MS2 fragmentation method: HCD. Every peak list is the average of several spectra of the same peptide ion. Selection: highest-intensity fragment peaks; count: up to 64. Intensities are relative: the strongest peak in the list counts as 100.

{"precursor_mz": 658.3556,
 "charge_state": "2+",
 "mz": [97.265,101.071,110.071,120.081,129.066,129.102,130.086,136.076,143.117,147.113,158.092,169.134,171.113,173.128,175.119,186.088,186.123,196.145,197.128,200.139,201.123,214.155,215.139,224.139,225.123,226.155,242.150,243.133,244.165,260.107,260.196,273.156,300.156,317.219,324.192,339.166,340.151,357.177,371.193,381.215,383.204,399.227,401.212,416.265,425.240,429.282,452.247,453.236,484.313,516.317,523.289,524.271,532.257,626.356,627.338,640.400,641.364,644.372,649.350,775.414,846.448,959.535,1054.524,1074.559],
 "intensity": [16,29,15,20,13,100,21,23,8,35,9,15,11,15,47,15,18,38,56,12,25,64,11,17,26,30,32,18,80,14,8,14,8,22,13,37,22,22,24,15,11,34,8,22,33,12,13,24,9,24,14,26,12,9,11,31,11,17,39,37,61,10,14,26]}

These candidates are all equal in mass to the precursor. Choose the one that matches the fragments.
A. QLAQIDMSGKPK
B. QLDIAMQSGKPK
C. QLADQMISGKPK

Option B, QLDIAMQSGKPK. The counts of b and y ions that match are 7 for A, 11 for B and 6 for C.

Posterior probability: 99%
Fragment matches: [(147.113, "y1"), (244.165, "y2"), (429.282, "y4"), (516.317, "y5"), (644.372, "y6"), (775.414, "y7"), (846.448, "y8"), (959.535, "y9"), (1074.559, "y10"), (242.150, "b2"), (357.177, "b3"), (129.102, "y1-H2O"), (130.086, "y1-NH3"), (226.155, "y2-H2O"), (626.356, "y6-H2O"), (224.139, "b2-H2O"), (225.123, "b2-NH3"), (339.166, "b3-H2O"), (340.151, "b3-NH3"), (452.247, "b4-H2O"), (453.236, "b4-NH3"), (523.289, "b5-H2O"), (524.271, "b5-NH3"), (101.071, "a1"), (214.155, "a2"), (649.350, "precursor-H2O++"), (186.123, "int GK"), (260.107, "int MQ"), (273.156, "int SGK"), (300.156, "int DIA"), (401.212, "int QSGK")]